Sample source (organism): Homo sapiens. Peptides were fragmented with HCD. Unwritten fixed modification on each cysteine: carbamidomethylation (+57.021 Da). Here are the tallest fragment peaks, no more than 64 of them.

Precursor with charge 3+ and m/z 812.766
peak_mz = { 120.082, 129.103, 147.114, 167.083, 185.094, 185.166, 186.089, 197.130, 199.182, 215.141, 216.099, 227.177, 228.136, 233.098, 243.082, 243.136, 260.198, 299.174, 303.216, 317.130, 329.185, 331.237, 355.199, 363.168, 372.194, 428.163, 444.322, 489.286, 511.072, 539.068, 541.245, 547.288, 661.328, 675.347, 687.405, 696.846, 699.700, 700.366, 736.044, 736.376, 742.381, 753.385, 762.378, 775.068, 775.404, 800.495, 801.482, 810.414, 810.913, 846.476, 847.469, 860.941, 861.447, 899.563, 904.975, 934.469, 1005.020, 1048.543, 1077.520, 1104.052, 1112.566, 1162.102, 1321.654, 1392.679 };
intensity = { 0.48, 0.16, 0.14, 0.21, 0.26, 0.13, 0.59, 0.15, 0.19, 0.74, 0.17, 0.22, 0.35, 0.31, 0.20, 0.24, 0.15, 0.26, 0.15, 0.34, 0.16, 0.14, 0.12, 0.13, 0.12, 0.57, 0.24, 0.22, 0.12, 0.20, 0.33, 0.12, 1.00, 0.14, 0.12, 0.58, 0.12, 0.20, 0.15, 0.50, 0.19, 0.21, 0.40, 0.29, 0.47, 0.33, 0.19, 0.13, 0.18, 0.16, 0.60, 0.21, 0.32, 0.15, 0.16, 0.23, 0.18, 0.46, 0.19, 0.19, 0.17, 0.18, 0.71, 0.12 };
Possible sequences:
#1 IVQSAEDPEKSESHVIQDIALK: 99%
PTMs: none; Monoisotopic mass: 2435.2544 Da; Explained intensity: 25%; Cleavages seen: 13 of 21; Source protein: DENN domain-containing protein 10 (DENND10, Q8TCE6); Residues: 283-304; Protein's organism: Homo sapiens; Residues whose order the peaks leave open: A5-E6, P8-H14, Q17-D18
Assignments:
129.103,y1-H2O
147.114,y1
185.166,a2
260.198,y2
331.237,y3
444.322,y4
687.405,y6
775.068,y21³⁺
775.404,y21³⁺ iso1
800.495,y7
847.469,y15²⁺
899.563,y8
904.975,y16²⁺
1005.020,y18²⁺
1048.543,y19²⁺
1104.052,y20-NH3²⁺
1112.566,y20²⁺
1162.102,y21²⁺